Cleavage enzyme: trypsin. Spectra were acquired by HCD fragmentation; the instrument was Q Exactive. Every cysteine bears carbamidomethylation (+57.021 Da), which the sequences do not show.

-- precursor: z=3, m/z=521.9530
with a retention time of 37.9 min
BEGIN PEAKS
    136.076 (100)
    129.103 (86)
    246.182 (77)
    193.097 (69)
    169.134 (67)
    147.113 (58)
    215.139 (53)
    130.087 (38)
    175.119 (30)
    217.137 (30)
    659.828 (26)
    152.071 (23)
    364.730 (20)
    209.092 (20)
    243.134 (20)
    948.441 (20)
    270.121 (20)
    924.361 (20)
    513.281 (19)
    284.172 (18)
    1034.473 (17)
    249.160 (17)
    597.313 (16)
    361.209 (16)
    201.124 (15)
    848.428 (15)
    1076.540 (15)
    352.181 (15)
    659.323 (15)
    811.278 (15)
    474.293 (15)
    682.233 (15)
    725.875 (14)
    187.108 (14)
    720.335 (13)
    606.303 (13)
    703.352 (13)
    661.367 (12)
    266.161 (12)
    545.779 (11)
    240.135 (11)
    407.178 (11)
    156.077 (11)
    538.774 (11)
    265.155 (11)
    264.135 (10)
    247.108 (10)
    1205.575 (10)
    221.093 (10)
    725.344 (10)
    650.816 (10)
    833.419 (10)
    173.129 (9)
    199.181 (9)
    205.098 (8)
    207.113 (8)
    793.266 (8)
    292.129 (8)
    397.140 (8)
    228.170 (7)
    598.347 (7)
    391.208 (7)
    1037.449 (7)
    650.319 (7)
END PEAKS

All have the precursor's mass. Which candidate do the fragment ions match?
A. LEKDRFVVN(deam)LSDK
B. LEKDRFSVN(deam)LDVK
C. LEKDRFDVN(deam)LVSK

The answer is LEKDRFSVN(deam)LDVK, option B. Count of matched b and y ions: 5 for A, 8 for B and 5 for C.

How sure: fairly confident, 95%
Peak identities:
m/z 129.103: y1-H2O
m/z 130.087: y1-NH3
m/z 147.113: y1
m/z 215.139: a2
m/z 228.170: y2-H2O
m/z 243.134: b2
m/z 246.182: y2
m/z 361.209: y3
m/z 391.208: RFS internal
m/z 474.293: y4
m/z 545.779: b9++
m/z 597.313: y10++
m/z 725.875: y12++